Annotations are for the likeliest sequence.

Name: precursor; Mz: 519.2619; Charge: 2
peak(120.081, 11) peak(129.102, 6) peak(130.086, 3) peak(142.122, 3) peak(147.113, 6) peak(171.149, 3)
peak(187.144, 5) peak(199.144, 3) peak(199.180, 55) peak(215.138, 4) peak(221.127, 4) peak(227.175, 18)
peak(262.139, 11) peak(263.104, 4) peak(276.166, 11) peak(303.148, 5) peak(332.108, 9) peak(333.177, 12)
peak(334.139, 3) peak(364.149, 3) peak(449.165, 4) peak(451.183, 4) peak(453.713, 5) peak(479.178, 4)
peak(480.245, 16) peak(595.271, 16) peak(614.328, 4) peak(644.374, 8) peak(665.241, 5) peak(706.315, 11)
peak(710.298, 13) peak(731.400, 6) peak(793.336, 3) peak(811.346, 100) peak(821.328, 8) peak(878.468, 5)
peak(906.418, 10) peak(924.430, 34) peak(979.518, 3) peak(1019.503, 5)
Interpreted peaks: y_1 147.113, y_2 262.139, y_3 333.177, y_4 480.245, y_5 595.271, y_6 710.298, y_7 811.346, y_8 924.430, b_2 227.175, y_1-H2O 129.102, y_1-NH3 130.086, y_7-H2O 793.336, y_8-H2O 906.418, y_8-H2O²⁺ 453.713, a_2 199.180, LT-CO internal 187.144, LT internal 215.138, DF internal 263.104, TDD internal 332.108, DFA internal 334.139, DDFA internal 449.165, TDDF internal 479.178, imm(F) 120.081
Candidate: ILTDDFADK [99%]
Modifications: none
Elemental formula: C46H72N10O17
Intensity explained: 80%
Neutral mass: 1036.509 Da
Order not shown by the fragments: none

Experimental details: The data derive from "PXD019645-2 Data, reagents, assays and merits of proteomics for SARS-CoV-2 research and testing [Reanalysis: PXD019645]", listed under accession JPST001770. The protein sample was treated with trypsin for digestion. What were the spectra measured on? Orbitrap Fusion Lumos.